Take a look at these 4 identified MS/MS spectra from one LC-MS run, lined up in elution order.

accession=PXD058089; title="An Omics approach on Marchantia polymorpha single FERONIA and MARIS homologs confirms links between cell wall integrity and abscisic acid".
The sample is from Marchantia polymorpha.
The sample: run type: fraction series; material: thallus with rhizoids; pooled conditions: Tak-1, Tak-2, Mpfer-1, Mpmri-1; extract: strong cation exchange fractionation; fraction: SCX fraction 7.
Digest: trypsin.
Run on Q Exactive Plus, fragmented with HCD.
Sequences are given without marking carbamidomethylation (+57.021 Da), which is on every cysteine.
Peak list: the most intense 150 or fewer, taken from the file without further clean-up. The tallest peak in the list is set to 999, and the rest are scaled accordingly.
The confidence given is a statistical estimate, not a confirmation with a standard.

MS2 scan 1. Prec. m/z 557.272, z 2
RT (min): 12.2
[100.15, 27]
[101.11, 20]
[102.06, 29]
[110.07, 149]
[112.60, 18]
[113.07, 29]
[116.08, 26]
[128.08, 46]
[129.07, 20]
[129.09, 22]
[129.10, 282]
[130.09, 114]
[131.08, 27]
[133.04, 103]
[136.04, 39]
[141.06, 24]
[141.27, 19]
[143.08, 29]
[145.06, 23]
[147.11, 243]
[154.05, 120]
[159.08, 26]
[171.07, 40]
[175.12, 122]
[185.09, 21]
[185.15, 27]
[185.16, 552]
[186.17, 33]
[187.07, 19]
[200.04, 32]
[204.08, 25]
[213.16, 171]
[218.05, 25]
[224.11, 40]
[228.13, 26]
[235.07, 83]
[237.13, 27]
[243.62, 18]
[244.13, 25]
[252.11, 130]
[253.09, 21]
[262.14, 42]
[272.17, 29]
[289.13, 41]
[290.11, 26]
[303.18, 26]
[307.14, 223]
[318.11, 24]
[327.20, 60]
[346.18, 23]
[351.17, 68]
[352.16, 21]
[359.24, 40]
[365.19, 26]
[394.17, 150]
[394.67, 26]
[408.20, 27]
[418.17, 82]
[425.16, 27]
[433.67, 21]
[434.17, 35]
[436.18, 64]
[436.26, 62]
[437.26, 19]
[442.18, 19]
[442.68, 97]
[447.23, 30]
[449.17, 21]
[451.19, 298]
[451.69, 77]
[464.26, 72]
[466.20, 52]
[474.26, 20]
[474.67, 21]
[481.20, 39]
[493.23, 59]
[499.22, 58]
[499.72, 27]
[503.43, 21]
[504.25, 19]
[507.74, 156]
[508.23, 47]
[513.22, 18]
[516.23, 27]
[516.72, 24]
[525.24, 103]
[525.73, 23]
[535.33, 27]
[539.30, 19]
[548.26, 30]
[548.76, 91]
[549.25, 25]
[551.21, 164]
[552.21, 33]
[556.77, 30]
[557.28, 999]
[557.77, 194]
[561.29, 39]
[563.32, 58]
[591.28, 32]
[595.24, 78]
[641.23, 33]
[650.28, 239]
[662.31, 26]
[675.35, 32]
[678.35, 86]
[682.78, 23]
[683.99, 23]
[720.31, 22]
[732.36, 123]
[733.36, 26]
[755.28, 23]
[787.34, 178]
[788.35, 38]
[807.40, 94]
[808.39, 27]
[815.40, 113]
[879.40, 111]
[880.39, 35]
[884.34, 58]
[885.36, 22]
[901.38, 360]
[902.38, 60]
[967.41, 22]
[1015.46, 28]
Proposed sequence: VINHVDECK (prob. 99%)
Monoisotopic mass: 1112.5284 Da; Species: Marchantia polymorpha; Measured neutral mass: 1112.529 Da
Ion assignments: 185.16 is a(2), 901.38 is y(7), 451.19 is y(7)^2, 129.10 is y(1)-18, 147.11 is y(1), 650.28 is y(5), 307.14 is y(2), 787.34 is y(6), 213.16 is b(2), 551.21 is y(4), 507.74 is y(8)^2, 394.17 is y(6)^2, 110.07 is immonium H, 252.11 is internal NH, 130.09 is y(1)-17, 133.04 is immonium C(cam), 442.68 is y(7)-17^2, 807.40 is b(7), 548.76 is prec-17^2, 678.35 is b(6), 418.17 is y(3)-18, 451.69 is y(7)^2 iso1, 464.26 is b(4), 351.17 is internal NHV, 436.18 is y(3), 436.26 is a(4), 327.20 is b(3), 563.32 is b(5), 884.34 is y(7)-17, 499.22 is y(8)-17^2, 466.20 is internal NHVD, 289.13 is y(2)-18, 224.11 is internal NH-28, 481.20 is internal HVDE, 788.35 is y(6) iso1, 186.17 is a(2) iso1, 552.21 is y(4) iso1, 548.26 is prec-18^2, 447.23 is b(4)-17, 102.06 is immonium E, 535.33 is a(5), 237.13 is internal HV, 499.72 is y(8)-17^2 iso1, 365.19 is internal INH, 290.11 is y(2)-17, 394.67 is y(6)^2 iso1, 228.13 is internal IN, 352.16 is internal HVD, 101.11 is immonium K

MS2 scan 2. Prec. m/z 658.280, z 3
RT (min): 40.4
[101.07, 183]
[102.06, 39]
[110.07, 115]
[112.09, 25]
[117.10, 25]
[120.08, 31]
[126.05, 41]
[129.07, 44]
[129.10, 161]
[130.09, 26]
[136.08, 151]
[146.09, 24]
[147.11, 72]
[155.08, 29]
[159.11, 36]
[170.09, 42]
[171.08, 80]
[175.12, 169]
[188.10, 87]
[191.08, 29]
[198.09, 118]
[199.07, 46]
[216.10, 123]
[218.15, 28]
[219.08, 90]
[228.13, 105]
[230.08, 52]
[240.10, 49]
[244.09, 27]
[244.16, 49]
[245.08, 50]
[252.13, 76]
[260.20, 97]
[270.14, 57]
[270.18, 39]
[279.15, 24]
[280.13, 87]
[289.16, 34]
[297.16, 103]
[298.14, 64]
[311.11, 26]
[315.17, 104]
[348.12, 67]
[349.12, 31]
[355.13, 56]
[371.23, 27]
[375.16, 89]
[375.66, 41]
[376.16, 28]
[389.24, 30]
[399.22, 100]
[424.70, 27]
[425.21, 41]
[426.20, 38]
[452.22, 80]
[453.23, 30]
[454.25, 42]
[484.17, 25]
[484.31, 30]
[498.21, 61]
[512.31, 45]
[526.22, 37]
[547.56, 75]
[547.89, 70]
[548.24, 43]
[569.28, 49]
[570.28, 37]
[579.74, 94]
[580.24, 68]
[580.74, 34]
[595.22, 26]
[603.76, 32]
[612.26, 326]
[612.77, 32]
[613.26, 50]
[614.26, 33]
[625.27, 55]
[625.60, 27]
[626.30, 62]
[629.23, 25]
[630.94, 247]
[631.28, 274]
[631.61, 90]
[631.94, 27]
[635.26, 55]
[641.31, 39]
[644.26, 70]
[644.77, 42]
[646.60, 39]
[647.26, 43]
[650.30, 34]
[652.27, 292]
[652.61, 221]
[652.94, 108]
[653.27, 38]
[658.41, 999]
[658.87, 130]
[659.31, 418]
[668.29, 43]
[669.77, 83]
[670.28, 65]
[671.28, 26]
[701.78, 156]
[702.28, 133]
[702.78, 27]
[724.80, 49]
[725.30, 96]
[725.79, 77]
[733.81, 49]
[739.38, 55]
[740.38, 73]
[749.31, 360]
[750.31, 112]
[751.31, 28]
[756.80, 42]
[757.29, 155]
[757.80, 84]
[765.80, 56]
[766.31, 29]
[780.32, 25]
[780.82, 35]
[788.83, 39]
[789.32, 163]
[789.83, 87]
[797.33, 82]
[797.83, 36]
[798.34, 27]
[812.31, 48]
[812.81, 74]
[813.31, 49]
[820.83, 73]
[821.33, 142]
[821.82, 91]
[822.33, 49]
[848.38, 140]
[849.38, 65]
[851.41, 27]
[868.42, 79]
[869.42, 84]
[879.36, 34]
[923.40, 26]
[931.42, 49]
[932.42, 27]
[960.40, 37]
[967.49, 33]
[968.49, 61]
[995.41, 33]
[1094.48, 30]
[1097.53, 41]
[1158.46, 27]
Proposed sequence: QSVQQDEYM[Oxidation]VHCYNR (prob. 99%)
Monoisotopic mass: 1971.8203 Da; Measured neutral mass: 1971.818 Da
Ion assignments: 749.31 is y(5), 612.26 is y(4), 652.27 is prec-18^3, 652.61 is prec-18^3 iso1, 101.07 is a(1), 175.12 is y(1), 701.78 is y(10)^2, 757.29 is y(11)-17^2, 136.08 is immonium Y, 821.33 is y(12)-17^2, 848.38 is y(6), 702.28 is y(10)^2 iso1, 216.10 is b(2), 198.09 is b(2)-18, 110.07 is immonium H, 750.31 is y(5) iso1, 652.94 is prec-18^3 iso2, 228.13 is internal VQ, 315.17 is b(3), 297.16 is b(3)-18, 579.74 is y(8)^2, 821.82 is y(12)-17^2 iso1, 375.16 is y(5)^2, 188.10 is a(2), 757.80 is y(11)-17^2 iso1, 669.77 is y(10)-64^2, 797.33 is b(7)-18, 452.22 is y(3), 820.83 is y(12)-18^2, 644.26 is y(9)^2, 580.24 is y(8)^2 iso1, 670.28 is y(10)-64^2 iso1, 849.38 is y(6) iso1, 298.14 is b(3)-17, 498.21 is y(7)^2, 765.80 is y(11)^2, 635.26 is y(9)-18^2, 613.26 is y(4) iso1, 245.08 is internal DE, 931.42 is y(7)-64, 733.81 is y(11)-64^2, 822.33 is y(12)-17^2 iso2, 199.07 is b(2)-17, 668.29 is b(6)-18, 644.77 is y(9)^2 iso1, 756.80 is y(11)-18^2, 375.66 is y(5)^2 iso1, 425.21 is b(4)-18, 102.06 is immonium E, 653.27 is prec-18^3 iso3, 426.20 is b(4)-17, 960.40 is b(8)-18, 289.16 is y(2), 879.36 is y(13)^2, 995.41 is y(7), 614.26 is y(4) iso2, 1094.48 is y(8)-64, 453.23 is y(3) iso1, 766.31 is y(11)^2 iso1, 244.09 is internal QD, 702.78 is y(10)^2 iso2, 932.42 is y(7)-64 iso1, 424.70 is y(6)^2, 798.34 is b(7)-18 iso1, 311.11 is internal YM[Oxidation], 595.22 is y(4)-17, 112.09 is immonium R-17

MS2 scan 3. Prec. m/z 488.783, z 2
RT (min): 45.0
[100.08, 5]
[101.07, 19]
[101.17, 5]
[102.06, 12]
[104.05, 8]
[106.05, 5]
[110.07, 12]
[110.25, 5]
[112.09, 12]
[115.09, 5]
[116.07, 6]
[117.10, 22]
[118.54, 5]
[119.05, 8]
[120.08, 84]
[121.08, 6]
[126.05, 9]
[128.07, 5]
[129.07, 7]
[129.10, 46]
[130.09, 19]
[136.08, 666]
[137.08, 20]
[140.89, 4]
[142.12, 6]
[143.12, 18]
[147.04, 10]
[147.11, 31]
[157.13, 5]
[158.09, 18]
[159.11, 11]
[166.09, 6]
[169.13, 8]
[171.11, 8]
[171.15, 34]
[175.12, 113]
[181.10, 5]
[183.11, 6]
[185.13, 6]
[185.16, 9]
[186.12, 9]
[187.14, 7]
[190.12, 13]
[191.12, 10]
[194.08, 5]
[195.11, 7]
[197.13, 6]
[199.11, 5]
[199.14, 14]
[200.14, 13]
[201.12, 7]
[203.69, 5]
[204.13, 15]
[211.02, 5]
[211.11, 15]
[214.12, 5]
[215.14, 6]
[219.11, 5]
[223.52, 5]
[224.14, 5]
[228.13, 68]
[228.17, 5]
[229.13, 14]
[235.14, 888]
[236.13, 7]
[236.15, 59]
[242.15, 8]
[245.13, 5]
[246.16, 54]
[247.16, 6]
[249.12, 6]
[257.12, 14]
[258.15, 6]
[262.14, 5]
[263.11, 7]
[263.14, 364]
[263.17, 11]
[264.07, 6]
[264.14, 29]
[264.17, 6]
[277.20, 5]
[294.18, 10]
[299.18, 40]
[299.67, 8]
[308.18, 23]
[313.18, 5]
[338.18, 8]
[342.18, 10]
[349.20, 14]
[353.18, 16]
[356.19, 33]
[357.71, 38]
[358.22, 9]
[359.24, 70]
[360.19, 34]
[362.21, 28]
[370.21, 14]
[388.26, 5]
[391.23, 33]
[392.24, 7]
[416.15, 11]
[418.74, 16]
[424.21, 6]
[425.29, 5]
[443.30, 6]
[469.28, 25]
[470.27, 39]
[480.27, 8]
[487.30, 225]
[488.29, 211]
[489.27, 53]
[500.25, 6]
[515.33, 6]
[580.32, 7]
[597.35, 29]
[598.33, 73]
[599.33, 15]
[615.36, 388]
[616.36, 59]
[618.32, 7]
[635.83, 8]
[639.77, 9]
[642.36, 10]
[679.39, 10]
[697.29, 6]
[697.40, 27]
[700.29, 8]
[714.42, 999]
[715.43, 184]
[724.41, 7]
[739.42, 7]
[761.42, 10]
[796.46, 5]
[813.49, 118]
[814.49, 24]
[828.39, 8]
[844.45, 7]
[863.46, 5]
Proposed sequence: YVVQQLAR (prob. 99%)
Monoisotopic mass: 975.5502 Da; Species: Marchantia polymorpha; Measured neutral mass: 975.551 Da
Ion assignments: 714.42 is y(6), 235.14 is a(2), 136.08 is immonium Y, 615.36 is y(5), 263.14 is b(2), 715.43 is y(6) iso1, 813.49 is y(7), 175.12 is y(1), 598.33 is y(5)-17, 359.24 is y(3), 228.13 is internal VQ, 616.36 is y(5) iso1, 236.15 is a(2) iso1, 246.16 is y(2), 470.27 is y(4)-17, 357.71 is y(6)^2, 171.15 is internal VV-28, 356.19 is internal VQQ, 264.14 is b(2) iso1, 362.21 is b(3), 697.40 is y(6)-17, 814.49 is y(7) iso1, 308.18 is y(5)^2, 137.08 is immonium Y iso1, 101.07 is immonium Q, 158.09 is y(1)-17, 370.21 is internal QQL, 257.12 is internal QQ, 229.13 is y(2)-17, 349.20 is y(6)-17^2, 199.14 is internal VV, 200.14 is internal VQ-28, 112.09 is immonium R-17, 358.22 is y(6)^2 iso1, 242.15 is internal QL, 480.27 is prec-17^2, 618.32 is b(5), 185.13 is internal LA, 313.18 is internal QLA, 157.13 is internal LA-28, 245.13 is b(2)-18

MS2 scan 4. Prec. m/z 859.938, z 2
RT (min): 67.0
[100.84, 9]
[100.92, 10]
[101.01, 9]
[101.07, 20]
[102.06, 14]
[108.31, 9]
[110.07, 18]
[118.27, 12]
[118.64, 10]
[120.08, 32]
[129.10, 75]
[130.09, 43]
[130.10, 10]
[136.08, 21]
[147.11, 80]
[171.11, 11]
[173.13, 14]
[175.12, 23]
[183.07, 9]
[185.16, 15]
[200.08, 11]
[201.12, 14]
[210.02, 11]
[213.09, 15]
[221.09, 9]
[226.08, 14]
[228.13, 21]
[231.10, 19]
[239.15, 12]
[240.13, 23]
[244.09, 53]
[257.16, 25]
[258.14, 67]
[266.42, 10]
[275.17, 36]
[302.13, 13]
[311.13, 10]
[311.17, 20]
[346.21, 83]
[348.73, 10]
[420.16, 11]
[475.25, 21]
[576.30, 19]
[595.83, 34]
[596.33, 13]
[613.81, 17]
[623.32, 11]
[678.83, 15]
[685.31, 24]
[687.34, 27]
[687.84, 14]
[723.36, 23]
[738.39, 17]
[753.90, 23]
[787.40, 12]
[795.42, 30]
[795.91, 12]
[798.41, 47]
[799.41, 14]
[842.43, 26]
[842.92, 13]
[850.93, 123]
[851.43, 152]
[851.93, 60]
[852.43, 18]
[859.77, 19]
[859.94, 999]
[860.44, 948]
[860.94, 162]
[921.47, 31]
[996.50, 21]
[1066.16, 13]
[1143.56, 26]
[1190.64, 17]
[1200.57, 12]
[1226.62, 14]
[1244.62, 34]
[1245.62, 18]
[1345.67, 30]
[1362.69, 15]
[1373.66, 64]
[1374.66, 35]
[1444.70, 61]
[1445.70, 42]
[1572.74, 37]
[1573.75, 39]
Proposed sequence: ENIGDRLPTFTEAQK (prob. 99%)
Monoisotopic mass: 1717.8635 Da; Measured neutral mass: 1717.861 Da
Ion assignments: 859.94 is prec^2, 860.44 is prec^2 iso1, 860.94 is prec^2 iso2, 851.43 is prec-17^2, 850.93 is prec-18^2, 346.21 is y(3), 147.11 is y(1), 129.10 is y(1)-18, 258.14 is y(2)-17, 1373.66 is b(12), 1444.70 is b(13), 851.93 is prec-17^2 iso1, 244.09 is b(2), 798.41 is b(7), 130.09 is y(1)-17, 1445.70 is b(13) iso1, 1573.75 is b(14) iso1, 1572.74 is b(14), 275.17 is y(2), 1374.66 is b(12) iso1, 1244.62 is b(11), 595.83 is y(10)^2, 120.08 is immonium F, 921.47 is y(8), 1345.67 is y(12)-17, 795.42 is y(14)^2, 687.34 is b(12)^2, 1143.56 is b(10), 257.16 is y(2)-18, 685.31 is b(6), 723.36 is y(6), 228.13 is internal NI, 996.50 is b(9), 475.25 is y(4), 101.07 is immonium Q, 231.10 is internal TE, 576.30 is y(5), 1245.62 is b(11) iso1, 852.43 is prec-17^2 iso2, 738.39 is y(13)^2, 613.81 is b(11)-18^2, 1190.64 is y(10), 213.09 is internal TE-18, 678.83 is b(12)-17^2, 1362.69 is y(12), 102.06 is a(1), 799.41 is b(7) iso1, 1226.62 is b(11)-18, 226.08 is b(2)-18, 687.84 is b(12)^2 iso1, 596.33 is y(10)^2 iso1, 302.13 is internal TEA, 795.91 is y(14)^2 iso1, 171.11 is internal IG